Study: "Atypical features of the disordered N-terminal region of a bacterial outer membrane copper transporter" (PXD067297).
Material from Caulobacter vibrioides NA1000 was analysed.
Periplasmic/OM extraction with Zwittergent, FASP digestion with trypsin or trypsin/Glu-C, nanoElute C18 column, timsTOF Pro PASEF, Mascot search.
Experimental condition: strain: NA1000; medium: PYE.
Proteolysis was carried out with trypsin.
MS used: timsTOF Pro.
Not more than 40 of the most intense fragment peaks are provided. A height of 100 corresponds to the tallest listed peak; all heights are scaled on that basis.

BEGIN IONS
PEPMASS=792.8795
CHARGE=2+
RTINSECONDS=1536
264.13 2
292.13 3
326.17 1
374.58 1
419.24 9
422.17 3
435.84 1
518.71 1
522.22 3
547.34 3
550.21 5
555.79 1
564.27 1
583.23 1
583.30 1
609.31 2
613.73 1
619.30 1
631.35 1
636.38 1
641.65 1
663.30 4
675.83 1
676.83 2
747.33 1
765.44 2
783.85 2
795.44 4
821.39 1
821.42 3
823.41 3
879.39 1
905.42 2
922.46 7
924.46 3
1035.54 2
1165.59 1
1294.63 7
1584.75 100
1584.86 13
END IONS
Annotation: 264.13 a2+; 292.13 b2+; 419.24 y3+; 522.22 a4+; 547.34 y4+; 550.21 b4+; 663.30 b5+; 821.42 y6+; 905.42 y7-NH3+; 922.46 y7+; 1035.54 y8+; 1584.75 p+
Best hit: (+57.02)-AYEEITNC(+57.02)KPFR
ID confidence: 50%
Competing matches: AYEE(+57.02)ITNC(+57.02)KPFR (prob. 10%); AYE(+57.02)EITNC(+57.02)KPFR (prob. 10%); other (prob. 30%)
These differ only in where the modification sits.